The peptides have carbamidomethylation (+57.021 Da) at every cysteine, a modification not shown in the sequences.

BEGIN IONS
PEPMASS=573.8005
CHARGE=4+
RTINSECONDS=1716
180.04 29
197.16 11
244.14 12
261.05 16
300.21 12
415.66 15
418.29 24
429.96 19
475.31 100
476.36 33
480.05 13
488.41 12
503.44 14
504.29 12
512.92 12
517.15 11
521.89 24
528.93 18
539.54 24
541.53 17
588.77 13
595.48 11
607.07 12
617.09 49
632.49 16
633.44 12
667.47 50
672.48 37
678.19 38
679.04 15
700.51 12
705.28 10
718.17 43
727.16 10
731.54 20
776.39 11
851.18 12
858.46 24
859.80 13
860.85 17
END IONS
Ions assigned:
| m/z | ion |
|---|---|
| 475.31 | y5 |
| 667.47 | y14^2 |
| 617.09 | y13^2 |
| 718.17 | y15^2 |
| 476.36 | y5 M+1 |
| 418.29 | y4 |
| 858.46 | b8 |
| 429.96 | b8^2 |
| 261.05 | b2 |
| 588.77 | y12^2 |
| 859.80 | y18^2 or b17^2 |
| 488.41 | y10^2 |
| 244.14 | y2-H2O or b2-NH3 |
| 776.39 | y8 |
Best hit: LM(ox)EGKDPATTGVTKATTVGGVSR
Chance of being right: 99%
PTMs: oxidation on M2 | Chemical formula: C95H166N28O35S | Monoisotopic mass: 2291.1791 Da | Precursor error: -2.7 ppm | Share of listed intensity explained: 49% | Bond coverage: 9 of 22 | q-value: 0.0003 | Measured neutral mass: 2291.173 Da

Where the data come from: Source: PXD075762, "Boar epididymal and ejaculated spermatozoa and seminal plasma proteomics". Taxonomy: Sus scrofa domesticus. Recorded for this sample: strain: Pietrain; material: epididymal spermatozoa; health: mature fertile; fraction: gel band 16; extract: SDS extraction, SDS-PAGE in-gel tryptic digest. Proteolytic enzyme: trypsin. Setup: LTQ Orbitrap Velos, CID. Fragment masses are of low resolution, good to about 0.5 m/z.